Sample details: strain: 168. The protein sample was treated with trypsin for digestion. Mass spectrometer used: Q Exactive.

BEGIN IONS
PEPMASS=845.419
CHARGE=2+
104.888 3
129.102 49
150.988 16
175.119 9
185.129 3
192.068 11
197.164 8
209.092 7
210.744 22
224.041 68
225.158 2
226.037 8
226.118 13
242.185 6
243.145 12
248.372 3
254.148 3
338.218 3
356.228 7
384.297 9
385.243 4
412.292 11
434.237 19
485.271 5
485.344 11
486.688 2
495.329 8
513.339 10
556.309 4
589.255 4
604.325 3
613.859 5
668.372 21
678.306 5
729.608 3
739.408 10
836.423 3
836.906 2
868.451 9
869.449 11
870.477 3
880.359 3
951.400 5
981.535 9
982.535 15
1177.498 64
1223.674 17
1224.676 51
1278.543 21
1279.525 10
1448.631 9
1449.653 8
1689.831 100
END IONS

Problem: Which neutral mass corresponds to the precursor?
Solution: Taking the proton mass 1.00728 off the m/z and then multiplying by 2 gives 1688.823 Da.

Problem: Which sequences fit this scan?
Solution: KLGITPEASDEDGTTR - 99%

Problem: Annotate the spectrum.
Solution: 1689.831 (precursor); 1177.498 (y(11)); 1278.543 (y(12)); 434.237 (y(4)); 485.344 (a(5)); 412.292 (b(4)); 513.339 (b(5)); 175.119 (y(1)); 384.297 (a(4)); 495.329 (b(5)-H2O); 242.185 (b(2)); 951.400 (y(9)); 678.306 (y(6)); 385.243 (LGIT internal); 589.255 (y(11)^2); 880.359 (y(8)); 836.906 (precursor-NH3^2); 225.158 (b(2)-NH3)

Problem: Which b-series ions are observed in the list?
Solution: b2, b4 and b5.

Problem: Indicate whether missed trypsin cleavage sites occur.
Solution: Count: 1. Location: after K1.

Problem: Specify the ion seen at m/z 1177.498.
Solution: Ion y(11) is the peak at m/z 1177.498: the last 11 residues (PEASDEDGTTR), charge 1+.

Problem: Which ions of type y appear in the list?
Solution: y1, y4, y6, y8, y9, y11 and y12.